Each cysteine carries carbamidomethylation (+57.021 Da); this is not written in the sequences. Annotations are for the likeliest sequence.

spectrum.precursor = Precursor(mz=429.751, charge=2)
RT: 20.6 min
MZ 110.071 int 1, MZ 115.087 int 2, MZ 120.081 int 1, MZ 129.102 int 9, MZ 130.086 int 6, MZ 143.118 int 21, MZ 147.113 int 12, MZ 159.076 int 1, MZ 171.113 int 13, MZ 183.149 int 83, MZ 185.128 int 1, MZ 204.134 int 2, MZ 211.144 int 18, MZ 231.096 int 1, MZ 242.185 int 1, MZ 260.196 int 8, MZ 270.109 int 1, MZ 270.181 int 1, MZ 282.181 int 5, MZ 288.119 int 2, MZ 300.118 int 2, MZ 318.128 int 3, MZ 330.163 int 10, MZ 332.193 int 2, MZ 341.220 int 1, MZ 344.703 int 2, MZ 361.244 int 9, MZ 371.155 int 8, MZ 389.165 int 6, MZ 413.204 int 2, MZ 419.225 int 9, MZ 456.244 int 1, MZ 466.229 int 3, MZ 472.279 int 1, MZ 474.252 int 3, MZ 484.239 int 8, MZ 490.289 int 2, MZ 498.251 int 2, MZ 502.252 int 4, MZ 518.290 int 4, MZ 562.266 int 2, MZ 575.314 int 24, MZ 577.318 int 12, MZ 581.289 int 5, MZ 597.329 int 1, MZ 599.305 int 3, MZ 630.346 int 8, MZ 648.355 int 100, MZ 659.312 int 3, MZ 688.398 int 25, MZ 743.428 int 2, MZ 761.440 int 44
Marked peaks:
y1: 147.113
y2: 260.196
y3: 361.244
y4: 490.289
y5: 577.318
y6: 648.355
y7: 761.440
b2: 211.144
b3: 282.181
b5: 498.251
b6: 599.305
y1-H2O: 129.102
y1-NH3: 130.086
y2-H2O: 242.185
y4-H2O: 472.279
y6-H2O: 630.346
y7-H2O: 743.428
b6-H2O: 581.289
a2: 183.149
int(AS): 159.076
int(IA): 185.128
int(ET): 231.096
int(ASE-H2O): 270.109
int(ASE): 288.119
int(SET-H2O): 300.118
int(SET): 318.128
int(ASET): 389.165
Leading candidate: PIASETLK (confidence 99%)
Formula: C38H67N9O13 | Calculated mass: 857.4858 Da | Backbone bonds with an ion: 7 of 7 | Order not fixed by the main ion series: none

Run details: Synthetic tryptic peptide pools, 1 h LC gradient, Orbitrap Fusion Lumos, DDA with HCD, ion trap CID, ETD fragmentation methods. Sample conditions: run type: standard; material: synthetic tryptic peptide pool. The method of fragmentation was HCD. Source: synthetic peptides.